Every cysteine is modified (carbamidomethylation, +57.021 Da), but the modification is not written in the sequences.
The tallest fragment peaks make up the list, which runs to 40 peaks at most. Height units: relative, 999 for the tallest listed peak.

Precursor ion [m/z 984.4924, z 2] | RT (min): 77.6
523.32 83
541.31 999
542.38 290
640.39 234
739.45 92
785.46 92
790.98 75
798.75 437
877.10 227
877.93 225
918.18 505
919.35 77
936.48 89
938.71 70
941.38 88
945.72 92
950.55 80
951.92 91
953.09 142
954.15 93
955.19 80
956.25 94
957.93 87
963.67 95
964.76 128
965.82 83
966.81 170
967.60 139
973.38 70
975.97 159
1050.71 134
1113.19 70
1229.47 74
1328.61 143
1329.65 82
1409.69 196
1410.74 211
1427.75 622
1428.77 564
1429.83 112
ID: DVGTPETM(ox)APTIVVPPGN(deam)R, probability 85%
Molecular formula: C84H138N22O30S; Theoretical neutral mass: 1966.9670 Da; Error: +1.7 ppm; Share of listed intensity explained: 61%; Backbone bonds with an ion: 5 of 18; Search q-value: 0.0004; Protein match: Protein sidekick-1 (SDK1, Q7Z5N4); Species: Homo sapiens; Measured neutral mass: 1966.970 Da
Identified fragments: y5 = 541.31, y6 +V = 640.39, y7 +V = 739.45, y10 +PTI = 1050.71, y15^2 = 798.75, b12 = 1229.47, b13 +V = 1328.61, b14 +V = 1427.75, y5-H2O = 523.32, y9-NH3 = 936.48, y18-H2O^2 = 918.18, b14-H2O = 1409.69, y5 M+1 = 542.38, b13 M+1 = 1329.65, b14 M+1 = 1428.77

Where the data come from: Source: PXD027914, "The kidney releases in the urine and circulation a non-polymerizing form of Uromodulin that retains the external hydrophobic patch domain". Organism: Homo sapiens. Sample conditions: method: Orbitrap Fusion Lumos, trypsin digest, CID. Proteolytic enzyme: trypsin. The peptide ions were fragmented by CID. Fragments were measured at unit resolution, so match them within 0.5 m/z.